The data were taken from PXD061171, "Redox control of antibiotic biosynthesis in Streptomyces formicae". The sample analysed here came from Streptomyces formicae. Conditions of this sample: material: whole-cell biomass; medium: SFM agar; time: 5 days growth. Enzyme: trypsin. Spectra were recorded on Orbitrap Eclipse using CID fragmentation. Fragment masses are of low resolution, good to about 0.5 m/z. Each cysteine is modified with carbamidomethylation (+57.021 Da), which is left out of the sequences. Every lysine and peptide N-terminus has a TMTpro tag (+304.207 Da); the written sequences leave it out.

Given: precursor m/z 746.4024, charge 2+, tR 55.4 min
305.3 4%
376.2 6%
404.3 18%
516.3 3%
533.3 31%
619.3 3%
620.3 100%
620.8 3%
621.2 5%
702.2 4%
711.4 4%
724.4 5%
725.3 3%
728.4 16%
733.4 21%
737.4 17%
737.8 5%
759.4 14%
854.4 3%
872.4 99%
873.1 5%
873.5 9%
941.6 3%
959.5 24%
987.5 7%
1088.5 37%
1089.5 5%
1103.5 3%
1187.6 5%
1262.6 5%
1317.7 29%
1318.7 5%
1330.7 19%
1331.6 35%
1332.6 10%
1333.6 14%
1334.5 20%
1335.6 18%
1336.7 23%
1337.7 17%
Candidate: VTDLPEGSVDR (near certain, 99%)
Matched intensity: 65%
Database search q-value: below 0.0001
Protein's organism: Streptomyces formicae
Residues whose order the peaks leave open: P5-E6, G7-S8, V9-D10
Peak labels:
305.3 4% "unassigned"
376.2 6% "a1"
404.3 18% "b1"
516.3 3% "y5-NH3"
533.3 31% "y5"
619.3 3% "unassigned"
620.3 100% "b3"
620.8 3% "unassigned"
621.2 5% "unassigned"
702.2 4% "unassigned"
711.4 4% "unassigned"
724.4 5% "unassigned"
725.3 3% "unassigned"
728.4 16% "unassigned"
733.4 21% "b4"
737.4 17% "prec-H2O++"
737.8 5% "unassigned"
759.4 14% "y7"
854.4 3% "y8-H2O"
872.4 99% "y8"
873.1 5% "unassigned"
873.5 9% "unassigned"
941.6 3% "b6-H2O"
959.5 24% "b6"
987.5 7% "y9"
1088.5 37% "y10"
1089.5 5% "y10 iso1"
1103.5 3% "b8"
1187.6 5% "unassigned"
1262.6 5% "unassigned"
1317.7 29% "b10"
1318.7 5% "b10 iso1"
1330.7 19% "unassigned"
1331.6 35% "unassigned"
1332.6 10% "unassigned"
1333.6 14% "unassigned"
1334.5 20% "unassigned"
1335.6 18% "unassigned"
1336.7 23% "unassigned"
1337.7 17% "unassigned"